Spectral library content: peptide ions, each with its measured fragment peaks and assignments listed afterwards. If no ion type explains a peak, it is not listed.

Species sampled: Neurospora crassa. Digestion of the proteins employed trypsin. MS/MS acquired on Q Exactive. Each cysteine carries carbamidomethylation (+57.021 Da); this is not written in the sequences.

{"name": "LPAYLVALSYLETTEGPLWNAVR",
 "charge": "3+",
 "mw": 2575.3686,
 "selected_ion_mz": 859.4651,
 "productMz": [102.055, 136.076, 159.092, 169.097, 175.120, 183.149, 201.124, 211.144, 213.088, 215.140, 231.097, 243.134, 332.162, 345.225, 445.248, 459.270, 544.311, 615.347, 645.346, 657.396, 728.437, 855.484, 910.529, 912.506, 1041.548, 1142.585, 1243.628],
 "intensity": [0.199, 0.933, 0.154, 0.140, 0.540, 0.186, 0.144, 0.253, 0.169, 0.165, 0.125, 0.202, 0.299, 0.126, 0.298, 0.338, 0.188, 0.212, 0.372, 0.180, 0.278, 0.628, 0.211, 1.000, 0.328, 0.150, 0.149],
 "annotation": ["imm(E)", "imm(Y)", "imm(W)", "internal PA", "y(1)", "a(2)", "internal LS", "b(2)", "internal ET-H2O", "internal LE-CO", "internal ET", "internal LE", "internal PAY", "y(3)", "b(4)", "y(4)", "internal PAYLV", "internal PAYLVA", "y(5)", "b(6)", "b(7)", "y(7)", "b(9)-H2O", "y(8)", "y(9)", "y(10)", "y(11)"]}
Reliability: 99%

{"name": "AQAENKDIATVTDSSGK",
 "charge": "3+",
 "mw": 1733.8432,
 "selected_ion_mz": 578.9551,
 "productMz": [101.072, 129.103, 130.087, 147.113, 173.130, 183.077, 200.103, 201.087, 201.125, 204.135, 243.146, 271.140, 291.168, 378.199, 493.231, 594.273, 659.345, 693.341, 757.351, 794.387, 865.430],
 "intensity": [0.570, 1.000, 0.212, 0.459, 0.259, 0.390, 0.696, 0.202, 0.256, 0.282, 0.106, 0.402, 0.254, 0.476, 0.237, 0.791, 0.355, 0.312, 0.302, 0.403, 0.323],
 "annotation": ["imm(Q)", "y(1)-H2O", "y(1)-NH3", "y(1)", "internal TV-CO", "b(2)-NH3", "b(2)", "internal AE", "internal TV", "y(2)", "a(3)", "b(3)", "y(3)", "y(4)", "y(5)", "y(6)", "y(13)-H2O^2+", "y(7)", "b(7)", "y(8)", "y(9)"]}
Reliability: 99%

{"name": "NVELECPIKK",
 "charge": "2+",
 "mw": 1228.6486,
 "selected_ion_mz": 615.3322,
 "productMz": [102.056, 129.103, 130.087, 147.113, 186.124, 214.119, 275.207, 339.240, 343.162, 371.173, 485.346, 645.375, 887.503, 1016.547],
 "intensity": [0.103, 0.512, 0.163, 0.300, 1.000, 0.293, 0.109, 0.121, 0.132, 0.115, 0.169, 0.112, 0.190, 0.281],
 "annotation": ["imm(E)", "y(1)-H2O", "y(1)-NH3", "y(1)", "a(2)", "b(2)", "y(2)", "internal PIK", "b(3)", "internal CPI", "y(4)", "y(5)", "y(7)", "y(8)"]}
Reliability: 99%

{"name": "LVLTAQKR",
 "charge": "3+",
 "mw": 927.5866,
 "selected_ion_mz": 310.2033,
 "productMz": [101.072, 112.088, 158.093, 175.119, 185.165, 286.187, 302.183, 303.215, 431.274, 502.311, 603.358],
 "intensity": [0.142, 0.151, 0.194, 1.000, 0.558, 0.094, 0.137, 0.230, 0.185, 0.493, 0.651],
 "annotation": ["imm(Q)", "imm(R-NH3)", "y(1)-NH3", "y(1)", "a(2)", "y(2)-NH3", "y(5)^2+", "y(2)", "y(3)", "y(4)", "y(5)"]}
Reliability: 99%